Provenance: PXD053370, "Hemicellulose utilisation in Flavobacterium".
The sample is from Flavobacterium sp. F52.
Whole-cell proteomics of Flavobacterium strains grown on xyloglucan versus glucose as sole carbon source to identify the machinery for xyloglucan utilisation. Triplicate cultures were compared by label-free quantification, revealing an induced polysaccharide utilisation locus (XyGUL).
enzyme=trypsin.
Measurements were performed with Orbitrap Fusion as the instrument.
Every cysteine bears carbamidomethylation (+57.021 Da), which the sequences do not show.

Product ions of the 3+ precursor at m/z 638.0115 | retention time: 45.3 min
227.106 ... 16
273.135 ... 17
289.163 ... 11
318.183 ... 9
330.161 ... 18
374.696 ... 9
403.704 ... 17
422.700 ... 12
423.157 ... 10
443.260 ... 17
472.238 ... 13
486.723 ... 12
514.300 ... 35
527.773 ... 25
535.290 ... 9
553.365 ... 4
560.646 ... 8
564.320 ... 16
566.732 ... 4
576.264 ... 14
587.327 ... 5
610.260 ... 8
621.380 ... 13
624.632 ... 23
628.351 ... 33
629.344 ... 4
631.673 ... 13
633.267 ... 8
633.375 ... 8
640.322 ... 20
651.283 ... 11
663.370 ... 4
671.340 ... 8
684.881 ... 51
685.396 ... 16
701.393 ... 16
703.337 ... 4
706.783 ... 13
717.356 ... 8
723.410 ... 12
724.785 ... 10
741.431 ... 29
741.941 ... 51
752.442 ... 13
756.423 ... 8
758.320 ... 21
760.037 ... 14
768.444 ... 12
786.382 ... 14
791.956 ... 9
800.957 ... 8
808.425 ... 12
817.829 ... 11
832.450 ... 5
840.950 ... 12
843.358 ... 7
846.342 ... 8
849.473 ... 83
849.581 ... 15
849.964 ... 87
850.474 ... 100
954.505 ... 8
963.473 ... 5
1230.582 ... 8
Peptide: DVDTILEEIKEIPELR
Conf.: very high
Runners-up: -
Modified residues: none | Monoisotopic mass: 1911.0201 Da | Matched intensity: 25% | Cleavages seen: 8 of 15 | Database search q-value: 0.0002 | Measured neutral mass: 1911.013 Da | Stretches of unproven order: D1-V2, E8-K10, E11-I12, P13-R16
Annotation:
227.106 ... 16 ?
273.135 ... 17 ?
289.163 ... 11 ?
318.183 ... 9 ?
330.161 ... 18 ?
374.696 ... 9 ?
403.704 ... 17 ?
422.700 ... 12 ?
423.157 ... 10 ?
443.260 ... 17 ?
472.238 ... 13 ?
486.723 ... 12 ?
514.300 ... 35 y(4)
527.773 ... 25 ?
535.290 ... 9 ?
553.365 ... 4 ?
560.646 ... 8 ?
564.320 ... 16 ?
566.732 ... 4 ?
576.264 ... 14 ?
587.327 ... 5 ?
610.260 ... 8 ?
621.380 ... 13 ?
624.632 ... 23 ?
628.351 ... 33 y(10) 2+
629.344 ... 4 ?
631.673 ... 13 ?
633.267 ... 8 ?
633.375 ... 8 ?
640.322 ... 20 ?
651.283 ... 11 ?
663.370 ... 4 ?
671.340 ... 8 ?
684.881 ... 51 y(11) 2+
685.396 ... 16 ?
701.393 ... 16 ?
703.337 ... 4 ?
706.783 ... 13 ?
717.356 ... 8 ?
723.410 ... 12 ?
724.785 ... 10 ?
741.431 ... 29 y(12) 2+
741.941 ... 51 ?
752.442 ... 13 ?
756.423 ... 8 y(6)
758.320 ... 21 ?
760.037 ... 14 ?
768.444 ... 12 ?
786.382 ... 14 b(7)
791.956 ... 9 y(13) 2+
800.957 ... 8 ?
808.425 ... 12 ?
817.829 ... 11 ?
832.450 ... 5 ?
840.950 ... 12 y(14)-NH3 2+
843.358 ... 7 ?
846.342 ... 8 ?
849.473 ... 83 y(14) 2+
849.581 ... 15 ?
849.964 ... 87 ?
850.474 ... 100 ?
954.505 ... 8 ?
963.473 ... 5 ?
1230.582 ... 8 ?